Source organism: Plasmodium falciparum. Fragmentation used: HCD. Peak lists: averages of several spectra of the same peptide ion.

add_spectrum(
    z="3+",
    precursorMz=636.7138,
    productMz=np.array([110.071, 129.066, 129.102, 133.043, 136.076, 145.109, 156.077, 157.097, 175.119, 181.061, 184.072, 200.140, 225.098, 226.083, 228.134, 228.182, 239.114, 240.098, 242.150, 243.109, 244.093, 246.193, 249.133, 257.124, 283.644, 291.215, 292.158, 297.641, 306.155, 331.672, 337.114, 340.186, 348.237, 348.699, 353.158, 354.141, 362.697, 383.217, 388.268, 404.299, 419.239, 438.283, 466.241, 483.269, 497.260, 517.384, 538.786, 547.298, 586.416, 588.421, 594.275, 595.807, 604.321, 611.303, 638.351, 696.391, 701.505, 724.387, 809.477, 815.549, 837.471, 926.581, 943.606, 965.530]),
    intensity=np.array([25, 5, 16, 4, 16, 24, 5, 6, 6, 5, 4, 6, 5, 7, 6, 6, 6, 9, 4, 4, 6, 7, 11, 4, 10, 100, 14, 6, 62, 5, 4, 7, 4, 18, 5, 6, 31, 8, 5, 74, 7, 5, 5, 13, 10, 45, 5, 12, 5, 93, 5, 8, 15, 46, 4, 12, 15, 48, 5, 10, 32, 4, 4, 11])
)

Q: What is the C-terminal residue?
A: K (lysine).

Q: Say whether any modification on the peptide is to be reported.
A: Yes: an iTRAQ 4-plex tag on the N-terminus and an iTRAQ 4-plex tag on K14.

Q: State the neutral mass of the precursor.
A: Mass (neutral) 1907.120 Da, computed as (m/z − 1.00728) × 3.

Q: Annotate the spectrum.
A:
y1 +K[iTRAQ4plex]	291.215
y2 +L	404.299
y3 +L	517.384
y4 +A	588.421
y5 +I	701.505
y6 +N	815.549
y7 +Q	943.606
b2 +[iTRAQ4plex]-TH	383.217
b3 +N	497.260
b3++	249.133
b4 +N	611.303
b4++	306.155
b5 +L	724.387
b5++	362.697
b6 +L	837.471
b6++	419.239
b7 +Q	965.530
b7++	483.269
b8++ +Q	547.298
b9++ +N	604.321
y7-NH3	926.581
b4-NH3	594.275
b4-NH3++	297.641
b8-NH3++	538.786
b9-NH3++	595.807
a5	696.391
a6	809.477
int NL-CO	200.140
int NL	228.134
int LQ	242.150
int QN	243.109
int QQ	257.124
immonium H	110.071
tag ion	145.109

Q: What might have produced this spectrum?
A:
#1 [iTRAQ4plex]-THNNLLQQNIALLK[iTRAQ4plex]	high, 99%

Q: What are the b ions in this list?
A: b2, b3, b4, b5, b6, b7, b8 and b9.

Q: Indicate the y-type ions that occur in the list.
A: y1, y2, y3, y4, y5, y6 and y7.